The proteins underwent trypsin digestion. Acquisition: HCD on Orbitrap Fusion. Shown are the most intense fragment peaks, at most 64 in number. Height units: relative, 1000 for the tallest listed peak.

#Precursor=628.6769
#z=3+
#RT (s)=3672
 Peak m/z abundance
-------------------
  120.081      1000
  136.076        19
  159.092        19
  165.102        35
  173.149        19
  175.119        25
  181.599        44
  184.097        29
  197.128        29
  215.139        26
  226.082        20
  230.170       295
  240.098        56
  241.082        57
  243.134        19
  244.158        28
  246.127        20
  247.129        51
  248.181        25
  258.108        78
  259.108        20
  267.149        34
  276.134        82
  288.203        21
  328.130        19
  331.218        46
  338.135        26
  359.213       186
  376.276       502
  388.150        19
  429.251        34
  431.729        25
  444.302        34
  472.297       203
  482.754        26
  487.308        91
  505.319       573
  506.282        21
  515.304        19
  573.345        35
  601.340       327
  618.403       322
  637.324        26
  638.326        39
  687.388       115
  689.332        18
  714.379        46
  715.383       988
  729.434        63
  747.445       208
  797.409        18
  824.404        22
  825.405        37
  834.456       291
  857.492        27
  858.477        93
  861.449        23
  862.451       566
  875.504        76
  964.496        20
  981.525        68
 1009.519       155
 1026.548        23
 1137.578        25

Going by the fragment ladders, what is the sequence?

Given a precursor m/z of 628.6769 and a charge of 3+, the neutral mass equals 1883.009 Da.

y fragments, read from the C-terminus, starting with one water and one proton (19.018):
y1 376.276: +357.258 = K(+229.16)
y2 505.319: +129.043 = E
y3 618.403: +113.084 = L/I
y4 747.445: +129.042 = E
y5 875.504: +128.059 = Q
Last y ion to whole peptide (MH+): 1008.51 = an open gap

Start at 1.007 (a proton) and follow the b series from the N-terminus:
b1 359.213: +358.206 = E with the terminal +229.16
b2 472.297: +113.084 = L/I
b3 601.340: +129.043 = E
b4 715.383: +114.043 = N
b5 862.451: +147.068 = F
b6 1009.519: +147.068 = F
b7 1137.578: +128.059 = Q

The spectrum matches [+229.1629]-ELENFFQELEK[+229.1629], whose calculated mass is 1883.008 Da. Caveat: nothing in these steps tells L from I.

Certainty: secure
Matched peaks:
120.081 → imm(F)
215.139 → LE-CO internal
230.170 → tag ion
240.098 → QE-H2O internal
243.134 → LE internal
244.158 → y2-H2O 2+
258.108 → QE internal
276.134 → FQ internal
331.218 → a1
359.213 → b1
376.276 → y1
429.251 → y5-H2O 2+
444.302 → a2
472.297 → b2
487.308 → y2-H2O
505.319 → y2
573.345 → a3
601.340 → b3
618.403 → y3
687.388 → a4
715.383 → b4
729.434 → y4-H2O
747.445 → y4
834.456 → a5
857.492 → y5-H2O
858.477 → y5-NH3
862.451 → b5
875.504 → y5
981.525 → a6
1009.519 → b6
1137.578 → b7